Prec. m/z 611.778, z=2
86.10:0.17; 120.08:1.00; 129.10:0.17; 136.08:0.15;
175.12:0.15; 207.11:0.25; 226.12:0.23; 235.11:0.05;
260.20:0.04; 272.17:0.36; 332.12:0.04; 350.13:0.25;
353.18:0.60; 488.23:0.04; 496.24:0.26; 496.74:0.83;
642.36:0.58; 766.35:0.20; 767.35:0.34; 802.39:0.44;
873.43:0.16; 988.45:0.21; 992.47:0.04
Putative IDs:
1) FSDAC[Carbamidomethyl]GAEIPR 75%
2) FSDAC[Carbamidomethyl]GAELPR 25%
Leucine and isoleucine cannot be told apart here.
Peaks accounted for for the first candidate:
86.10	Imm-L/I
120.08	Imm-F
175.12	y1
207.11	a2
235.11	b2
272.17	y2
332.12	b3-H2O
350.13	b3
642.36	y6
802.39	y7
873.43	y8
988.45	y9

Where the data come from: Taxon: Pseudomonas putida KT2440. The sample: strain: PaW85 (KT2440 isogenic); material: whole cells; genotype: wild type; medium: M9 glucose + casamino acids; time: mid-log phase. The proteins underwent trypsin digestion. The peptides were measured on LTQ Orbitrap XL.